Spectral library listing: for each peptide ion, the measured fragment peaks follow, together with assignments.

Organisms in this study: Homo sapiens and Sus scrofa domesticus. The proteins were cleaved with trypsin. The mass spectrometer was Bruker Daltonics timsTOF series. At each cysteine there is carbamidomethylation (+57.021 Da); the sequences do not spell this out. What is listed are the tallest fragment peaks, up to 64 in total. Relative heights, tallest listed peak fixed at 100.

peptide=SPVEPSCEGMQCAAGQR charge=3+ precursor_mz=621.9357
197.390 9
198.087 8
332.153 9
333.149 9
347.138 9
356.161 9
360.194 10 y3
361.201 12
367.196 14
369.177 10
382.683 8
386.681 19
395.155 8
395.686 10 y7++
396.692 11
413.202 39 b4
431.237 49 y4
431.253 8
442.218 10
443.685 9
452.732 13
453.736 33
474.172 12
485.261 8
490.215 21
502.271 38 y5
502.293 12
525.769 19
526.263 20
531.186 23 int PSCEG
537.712 9
542.777 8
554.232 9 y10++
554.243 9
570.604 9
602.756 10
603.951 9
611.312 13
611.326 14
614.216 10
616.310 11
627.277 9
634.754 14
636.257 11
636.763 12
662.234 8
662.304 100 y6
671.771 9
682.267 13
682.768 16
694.845 8
726.292 13 y13++
726.809 10
727.802 13
773.344 47 y7-NH3
790.357 9 y7
790.374 24
791.366 9
825.270 9
857.412 9
887.375 11
943.393 45 b9
963.406 8
963.491 15
Estimated probability: 99%

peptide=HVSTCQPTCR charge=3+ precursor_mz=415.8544
250.115 4
276.143 6
306.154 5 b3-H2O
313.149 4
318.121 19 y2-NH3
324.102 4
324.168 13 b3
328.147 5
335.142 3
339.153 9
339.164 6
342.176 4
358.115 6
374.169 6
381.179 5
401.157 5
402.665 9 y6-NH3++
403.178 6
404.153 5
406.220 5
407.217 4
407.737 4
407.746 6
408.209 6
420.173 6
425.209 11 b4
425.220 20
430.155 4
436.192 5 y3
438.201 6
442.237 37
443.781 6
458.209 5
476.223 14
489.224 6
489.235 6
494.232 14
505.232 12
508.173 7
513.144 4
515.239 8 y4-H2O
515.267 5
517.224 9
518.218 8
533.249 100 y4
534.269 6
539.239 4
581.323 7
585.243 17 b5
587.373 7
590.312 13
599.271 4
599.367 5
602.265 6
603.299 5
606.296 8
632.300 4
644.281 30 y5-NH3
644.298 11
653.167 6
661.312 11 y5
661.383 4
713.383 4
878.332 7
Estimated probability: 99%

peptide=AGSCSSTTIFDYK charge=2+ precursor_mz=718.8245
244.092 12
279.180 13
310.174 20 y2
346.165 15
356.152 13
390.203 15
406.132 14
409.175 13
419.190 14
425.212 14
426.213 18
434.203 17
439.224 14
445.148 17 b5-H2O
449.197 14
496.227 17
514.165 27
527.246 47
563.837 16
572.275 49 y4
572.799 27
572.816 14
573.802 34
592.807 13
594.290 13
600.819 22
601.302 37
601.816 100
603.273 16
604.764 13
611.271 46 y10++
611.291 24
621.246 14
626.351 14
632.798 68
632.837 27
636.276 14
640.308 13
646.783 13
665.828 13
667.322 15
683.340 46
683.863 13
689.329 23
710.320 40 precursor-NH3++
711.334 15
734.282 21 b8-H2O
735.275 18
746.385 19
747.409 26
748.392 82
787.408 38
870.315 15
876.433 14
877.433 20
878.451 24
887.452 21 y7
899.482 13
910.463 36
911.468 37
974.489 35 y8
1061.516 16 y9
1068.463 22
1269.620 14
Estimated probability: 99%